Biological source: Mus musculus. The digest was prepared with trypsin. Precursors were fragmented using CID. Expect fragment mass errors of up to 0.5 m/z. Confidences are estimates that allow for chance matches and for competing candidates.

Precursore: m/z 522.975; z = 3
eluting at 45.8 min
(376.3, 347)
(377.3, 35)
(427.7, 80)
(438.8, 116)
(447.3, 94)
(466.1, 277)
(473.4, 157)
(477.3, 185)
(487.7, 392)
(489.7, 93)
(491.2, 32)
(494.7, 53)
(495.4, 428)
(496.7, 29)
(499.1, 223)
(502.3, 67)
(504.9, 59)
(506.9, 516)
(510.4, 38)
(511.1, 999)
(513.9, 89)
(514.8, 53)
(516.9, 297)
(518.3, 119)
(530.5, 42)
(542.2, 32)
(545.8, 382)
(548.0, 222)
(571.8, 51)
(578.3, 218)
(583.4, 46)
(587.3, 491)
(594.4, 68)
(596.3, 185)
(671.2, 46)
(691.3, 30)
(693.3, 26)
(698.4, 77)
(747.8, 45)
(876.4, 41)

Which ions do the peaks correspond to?
376.3 → y1
477.3 → y2
578.3 → y3
691.3 → y4
876.4 → b7
438.8 → b7(2+)
495.4 → b8(2+)
545.8 → b9(2+)
596.3 → b10(2+)
587.3 → b10-18(2+)
516.9 → p-18(3+)
377.3 → y1 isotope

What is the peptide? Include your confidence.
(+229.16)-STSQTAAITTK(+229.16)
Confidence: 99%

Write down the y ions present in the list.
y1, y2, y3 and y4.

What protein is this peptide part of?
Serine/threonine-protein phosphatase 4 regulatory subunit 3A (Ppp4r3a, Q6P2K6), residues 774 to 784.

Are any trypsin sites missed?
There are none.